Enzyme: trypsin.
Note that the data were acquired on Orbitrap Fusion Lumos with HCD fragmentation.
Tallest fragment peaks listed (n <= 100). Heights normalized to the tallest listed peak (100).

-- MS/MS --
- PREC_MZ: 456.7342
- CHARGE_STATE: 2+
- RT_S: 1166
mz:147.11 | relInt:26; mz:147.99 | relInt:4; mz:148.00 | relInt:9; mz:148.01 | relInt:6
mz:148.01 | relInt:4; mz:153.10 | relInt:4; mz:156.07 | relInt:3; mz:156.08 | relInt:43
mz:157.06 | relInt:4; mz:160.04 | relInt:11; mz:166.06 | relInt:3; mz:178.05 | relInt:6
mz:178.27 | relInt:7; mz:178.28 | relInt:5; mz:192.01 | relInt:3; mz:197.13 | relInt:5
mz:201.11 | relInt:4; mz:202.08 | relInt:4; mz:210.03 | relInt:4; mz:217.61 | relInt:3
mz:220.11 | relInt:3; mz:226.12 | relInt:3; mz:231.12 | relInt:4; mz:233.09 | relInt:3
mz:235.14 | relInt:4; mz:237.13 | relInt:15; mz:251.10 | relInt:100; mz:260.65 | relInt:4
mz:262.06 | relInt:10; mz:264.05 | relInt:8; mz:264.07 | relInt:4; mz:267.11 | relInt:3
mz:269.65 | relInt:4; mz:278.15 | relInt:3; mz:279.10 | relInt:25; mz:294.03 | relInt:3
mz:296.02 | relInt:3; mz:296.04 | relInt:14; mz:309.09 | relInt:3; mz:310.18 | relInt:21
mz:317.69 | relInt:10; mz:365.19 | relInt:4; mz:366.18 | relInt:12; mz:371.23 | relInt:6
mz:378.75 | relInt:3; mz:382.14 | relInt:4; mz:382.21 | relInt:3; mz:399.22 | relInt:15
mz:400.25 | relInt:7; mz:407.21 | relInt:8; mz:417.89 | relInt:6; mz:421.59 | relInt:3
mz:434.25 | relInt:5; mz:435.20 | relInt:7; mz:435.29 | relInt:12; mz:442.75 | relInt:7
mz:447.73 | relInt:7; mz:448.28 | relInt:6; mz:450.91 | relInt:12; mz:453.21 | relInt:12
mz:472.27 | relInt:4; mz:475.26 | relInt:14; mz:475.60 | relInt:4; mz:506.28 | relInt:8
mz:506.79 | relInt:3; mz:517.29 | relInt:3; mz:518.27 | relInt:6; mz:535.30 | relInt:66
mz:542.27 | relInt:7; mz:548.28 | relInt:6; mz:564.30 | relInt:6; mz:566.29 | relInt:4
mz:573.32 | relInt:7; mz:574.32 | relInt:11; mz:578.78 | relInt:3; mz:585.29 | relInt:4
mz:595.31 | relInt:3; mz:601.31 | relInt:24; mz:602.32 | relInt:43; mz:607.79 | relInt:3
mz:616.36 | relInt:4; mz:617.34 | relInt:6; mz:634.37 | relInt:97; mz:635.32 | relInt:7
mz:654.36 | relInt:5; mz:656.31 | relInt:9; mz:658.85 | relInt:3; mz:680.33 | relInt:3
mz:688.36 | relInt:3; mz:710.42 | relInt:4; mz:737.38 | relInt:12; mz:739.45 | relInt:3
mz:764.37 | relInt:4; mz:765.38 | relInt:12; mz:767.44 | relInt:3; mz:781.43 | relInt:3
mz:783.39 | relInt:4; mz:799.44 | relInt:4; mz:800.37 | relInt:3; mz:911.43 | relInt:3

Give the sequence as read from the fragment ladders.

Charge 2+ and m/z 456.7342 put the neutral mass of the precursor at 911.454 Da.

Start at 19.018 (water plus a proton) and follow the y series from the C-terminus:
y1 147.11: +128.09 = K
y2 278.15: +131.04 = M
y3 434.25: +156.10 = R
y4 535.30: +101.05 = T
y5 634.37: +99.07 = V
MH+ exceeds the last y ion by 278.09, corresponding to perhaps D + Y, or F + M, or M + M(+15.99) (order unknown)

b fragments, read from the N-terminus, starting with one proton (1.007):
b2 279.10: +278.09 = perhaps D + Y, or F + M, or M + M(+15.99) (order unknown)
b? 635.32: +356.22 = an unread stretch
Last b ion to whole peptide (MH+, less water): 259.13 = perhaps K + M (order unknown)

Sequence with mass gaps: <gap 278.09>VTRMK.

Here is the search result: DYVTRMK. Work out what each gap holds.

The gap of 278.09 is DY, calculated 278.090.
Calculated mass 911.453 Da; observed 911.454 Da.

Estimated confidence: 99%
Ion assignments:
- 251.10: a2
- 634.37: y5
- 535.30: y4
- 147.11: y1
- 279.10: b2
- 399.22: y6++
- 317.69: y5++
- 635.32: b5
- 447.73: parent-H2O++
- 518.27: y4-NH3
- 617.34: y5-NH3
- 434.25: y3
- 616.36: y5-H2O
- 517.29: y4-H2O
- 278.15: y2